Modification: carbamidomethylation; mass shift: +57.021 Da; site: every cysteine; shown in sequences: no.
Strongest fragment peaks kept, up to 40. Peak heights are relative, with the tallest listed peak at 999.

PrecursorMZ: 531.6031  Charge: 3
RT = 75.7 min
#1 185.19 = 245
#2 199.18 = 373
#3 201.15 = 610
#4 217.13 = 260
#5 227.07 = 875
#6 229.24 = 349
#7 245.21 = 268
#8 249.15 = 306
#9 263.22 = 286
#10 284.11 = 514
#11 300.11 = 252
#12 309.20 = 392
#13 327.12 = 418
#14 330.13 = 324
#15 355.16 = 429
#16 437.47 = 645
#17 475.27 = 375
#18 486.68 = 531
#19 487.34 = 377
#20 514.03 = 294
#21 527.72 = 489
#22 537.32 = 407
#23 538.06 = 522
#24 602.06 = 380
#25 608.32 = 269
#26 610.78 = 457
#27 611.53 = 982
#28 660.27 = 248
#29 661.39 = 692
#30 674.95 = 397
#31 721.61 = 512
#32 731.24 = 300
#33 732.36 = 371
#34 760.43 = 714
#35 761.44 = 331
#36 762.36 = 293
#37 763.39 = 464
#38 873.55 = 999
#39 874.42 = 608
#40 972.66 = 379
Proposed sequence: EN(deam)GAFTVLVDHYVK
Posterior probability: 98%
Runners-up: nothing close
Mods: deamidation on N2
Chemical formula: C73H109N17O23
Theoretical neutral mass: 1591.7882 Da
Mass error: -0.5 ppm
Explained intensity: 37%
Bond coverage: 8 of 13
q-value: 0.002
Observed mass: 1591.787 Da
Order not fixed by the main ion series: G3-A4, D10-K14
Labelled peaks:
* 217.13 = a2+
* 245.21 = b2+
* 437.47 = y7++
* 486.68 = y8++
* 537.32 = y9++
* 610.78 = y10++
* 661.39 = y5+
* 732.36 = y13++
* 760.43 = y6+
* 761.44 = y6+ M+1
* 873.55 = y7+
* 874.42 = y7+ M+1
* 972.66 = y8+

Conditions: The sample under study is from Mus musculus. Sample details: material: oncogene-expressing (E1A, HRas G12V) mouse embryonic fibroblasts; genotype: Rnf144b knockdown (shRNA); medium: DMEM with 10% FBS. The sample was digested using trypsin. Tandem mass spectra were obtained on Orbitrap Eclipse by means of HCD fragmentation. Fragments were measured at unit resolution, so match them within 0.5 m/z.